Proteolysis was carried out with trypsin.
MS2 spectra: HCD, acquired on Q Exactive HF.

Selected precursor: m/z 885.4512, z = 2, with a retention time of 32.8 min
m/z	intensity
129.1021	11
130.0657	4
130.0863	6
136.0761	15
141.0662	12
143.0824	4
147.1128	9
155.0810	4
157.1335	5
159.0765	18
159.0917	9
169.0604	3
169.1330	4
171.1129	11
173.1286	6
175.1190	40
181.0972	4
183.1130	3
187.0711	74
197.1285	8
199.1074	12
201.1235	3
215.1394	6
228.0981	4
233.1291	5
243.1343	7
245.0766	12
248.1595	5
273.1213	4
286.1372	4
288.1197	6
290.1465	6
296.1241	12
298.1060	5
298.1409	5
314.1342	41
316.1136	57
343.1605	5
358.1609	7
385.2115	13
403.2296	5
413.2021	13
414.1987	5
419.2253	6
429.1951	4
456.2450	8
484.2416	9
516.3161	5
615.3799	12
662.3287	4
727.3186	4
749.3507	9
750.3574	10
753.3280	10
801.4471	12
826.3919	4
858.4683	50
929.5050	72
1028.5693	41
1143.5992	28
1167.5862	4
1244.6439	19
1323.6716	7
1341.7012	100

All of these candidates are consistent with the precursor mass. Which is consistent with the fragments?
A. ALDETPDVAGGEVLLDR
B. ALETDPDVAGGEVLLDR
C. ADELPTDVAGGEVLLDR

Chosen: C (ADELPTDVAGGEVLLDR).

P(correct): 99%
Identified fragments: 159.08: a2, 169.06: b2-18, 171.11: int. VA, 175.12: y1, 181.10: int. PT-18, 187.07: b2, 199.11: int. PT, 215.14: int. EL-28, 243.13: int. EL, 245.08: int. DE, 273.12: y2-17, 286.14: int. DVA, 288.12: a3, 290.15: y2, 296.12: int. PTD-18, 298.11: b3-18, 314.13: int. PTD, 316.11: b3, 343.16: int. DVAG, 358.16: int. DEL, 403.23: y3, 413.20: int. PTDV, 429.20: b4, 484.24: int. PTDVA, 516.32: y4, 615.38: y5, 801.45: y7, 858.47: y8, 929.51: y9, 1028.57: y10, 1143.60: y11, 1244.64: y12, 1341.70: y13